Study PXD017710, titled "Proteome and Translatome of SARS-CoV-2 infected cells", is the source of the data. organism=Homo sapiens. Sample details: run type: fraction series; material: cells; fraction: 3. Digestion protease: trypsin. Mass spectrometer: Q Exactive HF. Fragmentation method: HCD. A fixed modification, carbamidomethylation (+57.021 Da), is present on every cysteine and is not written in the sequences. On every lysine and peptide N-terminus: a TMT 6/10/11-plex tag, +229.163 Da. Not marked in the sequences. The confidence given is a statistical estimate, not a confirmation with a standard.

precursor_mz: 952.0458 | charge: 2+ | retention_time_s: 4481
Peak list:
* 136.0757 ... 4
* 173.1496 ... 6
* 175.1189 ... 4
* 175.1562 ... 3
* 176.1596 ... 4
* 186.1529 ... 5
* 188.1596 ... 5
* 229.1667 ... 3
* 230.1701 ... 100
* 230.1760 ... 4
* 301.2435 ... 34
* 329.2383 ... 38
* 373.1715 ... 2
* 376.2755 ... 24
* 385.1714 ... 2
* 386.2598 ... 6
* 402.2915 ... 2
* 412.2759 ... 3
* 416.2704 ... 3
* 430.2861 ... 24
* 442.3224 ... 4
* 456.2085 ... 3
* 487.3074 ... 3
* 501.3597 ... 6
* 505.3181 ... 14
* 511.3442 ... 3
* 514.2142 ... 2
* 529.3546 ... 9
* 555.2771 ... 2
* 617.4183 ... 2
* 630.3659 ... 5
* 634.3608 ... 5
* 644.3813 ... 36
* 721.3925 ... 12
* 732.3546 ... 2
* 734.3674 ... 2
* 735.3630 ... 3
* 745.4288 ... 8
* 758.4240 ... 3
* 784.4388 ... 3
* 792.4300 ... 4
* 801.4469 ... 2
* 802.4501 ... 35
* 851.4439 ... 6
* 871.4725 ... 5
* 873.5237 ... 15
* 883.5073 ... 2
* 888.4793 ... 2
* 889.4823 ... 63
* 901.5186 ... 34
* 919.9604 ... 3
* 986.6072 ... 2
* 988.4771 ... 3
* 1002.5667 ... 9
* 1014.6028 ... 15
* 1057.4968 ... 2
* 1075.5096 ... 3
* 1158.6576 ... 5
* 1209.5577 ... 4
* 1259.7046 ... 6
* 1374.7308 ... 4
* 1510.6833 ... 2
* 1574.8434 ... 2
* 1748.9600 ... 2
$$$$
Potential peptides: {"VTVDTGVIPASEEK": "very strong"}
Modifications: only the fixed ones
Formula: C78[13C]8H145N17[15N]2O28
Theoretical neutral mass: 1902.0716 Da
Error: +2.9 ppm
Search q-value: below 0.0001
Source protein: Eukaryotic translation initiation factor 5B (EIF5B, O60841)
Organism: Homo sapiens
Observed mass: 1902.077 Da
Order taken from the database: none
Peak labels: 230.1701 = whole tag, 301.2435 = a1, 329.2383 = b1, 373.1715 = int VDTG, 376.2755 = y1, 385.1714 = int PASE, 402.2915 = a2, 412.2759 = b2-H2O, 430.2861 = b2, 487.3074 = y2-H2O, 501.3597 = a3, 505.3181 = y2, 511.3442 = b3-H2O, 514.2142 = int PASEE, 529.3546 = b3, 634.3608 = y3, 644.3813 = b4, 721.3925 = y4, 745.4288 = b5, 784.4388 = b6-H2O, 792.4300 = y5, 802.4501 = b6, 871.4725 = y6-H2O, 873.5237 = a7, 883.5073 = b7-H2O, 889.4823 = y6, 901.5186 = b7, 986.6072 = a8, 1002.5667 = y7, 1014.6028 = b8, 1158.6576 = y9, 1259.7046 = y10, 1374.7308 = y11, 1574.8434 = y13